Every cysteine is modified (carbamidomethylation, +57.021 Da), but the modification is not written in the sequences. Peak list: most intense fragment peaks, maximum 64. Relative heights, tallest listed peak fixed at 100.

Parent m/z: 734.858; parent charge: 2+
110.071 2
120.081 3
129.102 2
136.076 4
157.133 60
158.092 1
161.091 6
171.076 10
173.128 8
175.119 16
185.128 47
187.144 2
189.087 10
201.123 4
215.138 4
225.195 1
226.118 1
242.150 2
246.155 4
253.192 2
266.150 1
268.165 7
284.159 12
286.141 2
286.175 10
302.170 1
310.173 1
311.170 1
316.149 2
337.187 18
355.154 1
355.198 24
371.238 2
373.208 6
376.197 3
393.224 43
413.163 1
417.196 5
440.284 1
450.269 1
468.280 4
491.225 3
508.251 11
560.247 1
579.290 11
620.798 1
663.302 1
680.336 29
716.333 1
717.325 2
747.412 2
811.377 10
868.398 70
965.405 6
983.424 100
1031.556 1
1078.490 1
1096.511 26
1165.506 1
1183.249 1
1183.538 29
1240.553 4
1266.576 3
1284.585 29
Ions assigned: 175.119 [y1] | 246.155 [y2] | 393.224 [y3] | 508.251 [y4] | 579.290 [y5] | 680.336 [y6] | 811.377 [y7] | 868.398 [y8] | 983.424 [y9] | 1096.511 [y10] | 1183.538 [y11] | 1284.585 [y12] | 185.128 [b2] | 286.175 [b3] | 373.208 [b4] | 158.092 [y1-NH3] | 376.197 [y3-NH3] | 491.225 [y4-NH3] | 965.405 [y9-H2O] | 1078.490 [y10-H2O] | 1266.576 [y12-H2O] | 268.165 [b3-H2O] | 355.198 [b4-H2O] | 468.280 [b5-H2O] | 157.133 [a2] | 161.091 [internal-TS-CO] | 171.076 [internal-TS-H2O] | 173.128 [internal-SI-CO] | 187.144 [internal-IT-CO] | 189.087 [internal-TS] | 201.123 [internal-SI] | 215.138 [internal-IT] | 284.159 [internal-ITS-H2O] | 286.141 [internal-IDG] | 302.170 [internal-ITS] | 316.149 [internal-SID] | 417.196 [internal-TSID] | 120.081 [immonium F]
ID: AITSIDGMTADFAR 0.99
PTMs: none
Elemental formula: C62H101N17O22S
Share of listed intensity explained: 92%
Backbone bonds with an ion: 12 of 13
Protein: GMP synthase [glutamine-hydrolyzing] (guaA, Q8DU81)
Species: Streptococcus mutans
Neutral mass: 1467.701 Da
Residues whose order the peaks leave open: A1-I2

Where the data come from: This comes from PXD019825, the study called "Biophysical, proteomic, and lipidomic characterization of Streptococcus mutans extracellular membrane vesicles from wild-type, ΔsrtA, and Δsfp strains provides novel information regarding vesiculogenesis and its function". Species sampled: Streptococcus mutans serotype C. Experimental condition: material: cytoplasmic membrane; medium: Terleckyj defined medium; genotype: sfp deletion. Enzymatic digestion was performed using trypsin. Acquisition instrument: Q Exactive HF.